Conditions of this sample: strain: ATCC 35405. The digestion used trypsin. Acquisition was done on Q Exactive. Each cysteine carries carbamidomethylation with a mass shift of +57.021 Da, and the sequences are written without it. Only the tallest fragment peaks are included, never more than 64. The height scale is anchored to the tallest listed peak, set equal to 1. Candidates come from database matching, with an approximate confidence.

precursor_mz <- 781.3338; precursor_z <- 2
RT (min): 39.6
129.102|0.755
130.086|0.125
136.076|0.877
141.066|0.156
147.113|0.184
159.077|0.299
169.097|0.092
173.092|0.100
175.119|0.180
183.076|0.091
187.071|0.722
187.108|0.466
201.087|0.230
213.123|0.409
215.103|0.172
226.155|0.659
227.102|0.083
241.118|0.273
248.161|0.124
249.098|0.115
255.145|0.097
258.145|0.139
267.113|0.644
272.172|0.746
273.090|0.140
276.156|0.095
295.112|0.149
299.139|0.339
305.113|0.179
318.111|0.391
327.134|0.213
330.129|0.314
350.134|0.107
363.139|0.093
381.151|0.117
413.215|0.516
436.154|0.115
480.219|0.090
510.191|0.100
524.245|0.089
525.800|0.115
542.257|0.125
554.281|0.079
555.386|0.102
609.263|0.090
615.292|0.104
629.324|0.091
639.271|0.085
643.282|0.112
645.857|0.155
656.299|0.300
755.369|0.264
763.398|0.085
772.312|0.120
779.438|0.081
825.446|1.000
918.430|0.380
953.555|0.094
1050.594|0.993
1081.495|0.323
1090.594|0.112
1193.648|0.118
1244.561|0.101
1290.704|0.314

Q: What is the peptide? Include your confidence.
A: GEMYYYVNEHEK
Match confidence: confident

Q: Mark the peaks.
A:
  147.11 y1
  276.16 y2
  413.22 y3
  542.26 y4
  656.30 y5
  755.37 y6
  918.43 y7
  1081.50 y8
  1244.56 y9
  187.07 b2
  318.11 b3
  129.10 y1-H2O
  130.09 y1-NH3
  258.15 y2-H2O
  524.25 y4-H2O
  639.27 y5-NH3
  159.08 a2
  363.14 internal NEH-H2O
  381.15 internal NEH
  480.22 internal VNEH
  510.19 internal NEHE
  136.08 immonium Y